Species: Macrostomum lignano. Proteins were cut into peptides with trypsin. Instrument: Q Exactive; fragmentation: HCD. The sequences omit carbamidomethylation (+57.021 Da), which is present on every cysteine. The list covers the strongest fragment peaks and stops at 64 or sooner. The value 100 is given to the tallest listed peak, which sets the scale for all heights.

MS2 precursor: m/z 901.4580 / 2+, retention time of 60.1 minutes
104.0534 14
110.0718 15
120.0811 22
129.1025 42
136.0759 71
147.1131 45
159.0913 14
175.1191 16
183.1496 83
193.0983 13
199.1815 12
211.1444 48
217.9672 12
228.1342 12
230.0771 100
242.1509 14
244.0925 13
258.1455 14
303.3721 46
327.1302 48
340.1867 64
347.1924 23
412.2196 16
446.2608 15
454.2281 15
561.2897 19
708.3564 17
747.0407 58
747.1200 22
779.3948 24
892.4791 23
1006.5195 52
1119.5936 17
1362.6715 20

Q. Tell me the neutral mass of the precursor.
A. 1800.901 Da, obtained as 2 × (m/z − 1.00728).

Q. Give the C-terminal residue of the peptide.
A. K, lysine.

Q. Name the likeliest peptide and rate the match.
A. {"DNPLENLNLAFDVAEK": "confident"}

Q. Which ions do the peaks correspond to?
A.
- 120.08: immonium F
- 129.10: y1-H2O
- 147.11: y1
- 183.15: int(PL-CO)
- 211.14: int(PL)
- 228.13: int(NL)
- 230.08: b2
- 244.09: int(EN)
- 258.15: y2-H2O
- 327.13: b3
- 340.19: int(PLE)
- 347.19: y3
- 446.26: y4
- 454.23: int(NPLE)
- 561.29: y5
- 708.36: y6
- 779.39: y7
- 892.48: y8
- 1006.52: y9

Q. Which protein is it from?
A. Alpha-actinin (BOX15_Mlig007449g5, A0A267DFV1), residues 233 to 248; the same sequence is also encoded elsewhere (other genes: 5).

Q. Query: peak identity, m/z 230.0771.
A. The annotation at m/z 230.0771 is b2, which stands for the first 2 residues (DN), charge 1+.

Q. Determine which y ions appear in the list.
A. y1, y3, y4, y5, y6, y7, y8 and y9.